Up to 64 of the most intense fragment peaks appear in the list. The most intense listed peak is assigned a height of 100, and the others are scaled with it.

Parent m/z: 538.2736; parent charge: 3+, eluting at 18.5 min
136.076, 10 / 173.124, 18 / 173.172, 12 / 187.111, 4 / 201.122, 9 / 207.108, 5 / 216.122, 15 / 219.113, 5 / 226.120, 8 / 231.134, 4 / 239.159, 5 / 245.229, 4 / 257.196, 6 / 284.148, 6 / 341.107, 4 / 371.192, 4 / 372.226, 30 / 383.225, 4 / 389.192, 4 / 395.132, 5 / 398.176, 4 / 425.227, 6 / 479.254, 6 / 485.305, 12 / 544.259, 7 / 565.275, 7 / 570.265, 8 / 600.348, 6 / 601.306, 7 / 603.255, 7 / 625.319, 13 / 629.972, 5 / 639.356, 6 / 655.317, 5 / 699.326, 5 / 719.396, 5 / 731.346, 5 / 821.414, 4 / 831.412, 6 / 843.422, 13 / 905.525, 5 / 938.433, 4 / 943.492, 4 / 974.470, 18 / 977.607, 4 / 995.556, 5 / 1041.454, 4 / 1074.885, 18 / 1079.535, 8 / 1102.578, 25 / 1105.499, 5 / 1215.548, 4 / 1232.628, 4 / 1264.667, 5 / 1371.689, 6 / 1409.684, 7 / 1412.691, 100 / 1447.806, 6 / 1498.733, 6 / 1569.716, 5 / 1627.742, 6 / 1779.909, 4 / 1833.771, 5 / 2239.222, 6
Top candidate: SIYFKMENDLPQK
Match probability: 0.99
Modified residues: none
Formula: C73H113N17O22S
Calculated mass: 1611.7967 Da
Error: +1.4 ppm
Residues whose order the peaks leave open: S1-I2, E7-N8, P11-K13
Ion assignments:
- y3, 372.226
- y4, 485.305
- y5, 600.348
- y7, 843.422
- y8, 974.470
- y9, 1102.578
- y10^2, 625.319
- y11, 1412.691
- b2, 201.122
- b5, 639.356
- y10-17, 1232.628
- a2, 173.124
- int(PQ), 226.120
- int(KME), 389.192
- Y immonium, 136.076

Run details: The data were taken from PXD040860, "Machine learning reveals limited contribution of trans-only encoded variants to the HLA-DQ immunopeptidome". Organism: Homo sapiens. Experimental condition: run type: fraction series; strain: IHW09031; material: HLA-homozygous B lymphoblastoid cells; medium: RPMI with 15% fetal bovine serum and sodium pyruvate; extract: HLA-DQ-bound peptides (SPVL3 antibody affinity eluate); fraction: RP-HPLC fraction 21. Protease treatment was omitted before the peptides were measured. The experiment used TripleTOF 5600 as its mass spectrometer.